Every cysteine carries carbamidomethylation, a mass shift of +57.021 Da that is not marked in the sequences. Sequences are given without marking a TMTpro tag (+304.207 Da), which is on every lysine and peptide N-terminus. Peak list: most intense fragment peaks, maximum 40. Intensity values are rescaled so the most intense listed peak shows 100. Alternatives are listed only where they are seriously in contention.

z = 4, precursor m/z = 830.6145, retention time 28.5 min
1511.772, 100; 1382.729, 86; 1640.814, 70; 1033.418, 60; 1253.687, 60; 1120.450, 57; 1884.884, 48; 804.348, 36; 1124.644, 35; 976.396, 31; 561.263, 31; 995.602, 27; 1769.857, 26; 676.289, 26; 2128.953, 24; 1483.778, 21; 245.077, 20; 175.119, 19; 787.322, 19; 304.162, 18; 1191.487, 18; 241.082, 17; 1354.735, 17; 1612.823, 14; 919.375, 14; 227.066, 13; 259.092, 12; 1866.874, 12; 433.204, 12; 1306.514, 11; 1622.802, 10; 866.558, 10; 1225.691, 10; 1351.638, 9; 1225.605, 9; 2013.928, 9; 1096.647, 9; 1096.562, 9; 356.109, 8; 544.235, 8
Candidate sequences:
* EKEEEEEEEDEDASGGDQDQEER: 95%
Modified residues: only the fixed ones
Molecular formula: C119[13C]14H205N31[15N]4O63
Theoretical neutral mass: 3318.4265 Da
Explained intensity: 97%
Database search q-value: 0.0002
Source protein: RAD21 homolog (S. pombe) (Rad21, A0A8I6ANZ0)
Fragment matches:
175.119,y1
304.162,y2
433.204,y3
561.263,y4
676.289,y5
804.348,y6
919.375,y7
976.396,y8
1033.418,y9
1120.450,y10
1191.487,y11
1306.514,y12
866.558,b2
995.602,b3
1124.644,b4
1253.687,b5
1382.729,b6
1511.772,b7
1640.814,b8
1769.857,b9
1884.884,b10
2013.928,b11
2128.953,b12
544.235,y4-NH3
787.322,y6-NH3
1622.802,b8-H2O
1866.874,b10-H2O
1096.647,a4
1225.691,a5
1354.735,a6
1483.778,a7
1612.823,a8
227.066,int(ED-H2O)
241.082,int(EE-H2O)
245.077,int(ED)
259.092,int(EE)

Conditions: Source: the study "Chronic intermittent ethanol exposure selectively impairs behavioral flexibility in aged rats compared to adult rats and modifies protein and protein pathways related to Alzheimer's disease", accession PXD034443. Sample species: Rattus norvegicus. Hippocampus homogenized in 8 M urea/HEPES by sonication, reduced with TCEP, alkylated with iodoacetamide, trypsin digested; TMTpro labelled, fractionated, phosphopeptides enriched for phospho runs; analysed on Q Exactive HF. Recorded for this sample: material: hippocampus; time: aged (70 weeks old at start); tmt mix: ethanol gavage and water gavage rats; fraction: 9. Enzymatic digestion was performed using trypsin. The mass spectrometer used for acquisition was Q Exactive HF.